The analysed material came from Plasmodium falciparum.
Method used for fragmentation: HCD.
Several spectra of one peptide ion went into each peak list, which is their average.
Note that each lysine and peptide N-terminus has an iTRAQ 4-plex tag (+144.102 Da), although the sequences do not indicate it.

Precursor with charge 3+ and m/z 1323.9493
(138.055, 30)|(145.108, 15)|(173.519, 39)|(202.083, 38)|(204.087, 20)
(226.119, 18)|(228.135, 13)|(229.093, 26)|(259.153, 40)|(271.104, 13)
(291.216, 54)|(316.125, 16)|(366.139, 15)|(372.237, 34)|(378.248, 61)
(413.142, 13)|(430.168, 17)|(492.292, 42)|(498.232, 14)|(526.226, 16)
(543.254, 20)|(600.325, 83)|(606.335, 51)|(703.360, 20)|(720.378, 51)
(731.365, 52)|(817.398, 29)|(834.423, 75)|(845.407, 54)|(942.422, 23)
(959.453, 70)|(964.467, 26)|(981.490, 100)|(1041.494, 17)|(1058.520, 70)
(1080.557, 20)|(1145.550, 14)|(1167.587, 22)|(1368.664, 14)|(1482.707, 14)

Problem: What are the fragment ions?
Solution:
- y1, 291.216
- y2, 378.248
- y3, 492.292
- y4, 606.335
- y5, 720.378
- y6, 834.423
- y7, 981.490
- y8, 1080.557
- y9, 1167.587
- y11, 1368.664
- y12, 1482.707
- b1, 259.153
- b2, 372.237
- b4, 600.325
- b5, 731.365
- b6, 845.407
- b7, 959.453
- b8, 1058.520
- b9, 1145.550
- y6-NH3, 817.398
- y7-NH3, 964.467
- b7-NH3, 942.422
- b8-NH3, 1041.494
- a5, 703.360
- internal NS, 202.083
- internal IN, 228.135
- internal NN, 229.093
- internal NNS, 316.125
- internal NNNS, 430.168
- cleaved tag, 145.108

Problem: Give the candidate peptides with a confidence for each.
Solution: NINNMNNVSGNNNSNSINSNNINSNSVFNNNNSK (99%)

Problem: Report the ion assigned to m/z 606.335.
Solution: Peak at m/z 606.335, assigned y4: the last 4 residues (NNSK), charge 1+.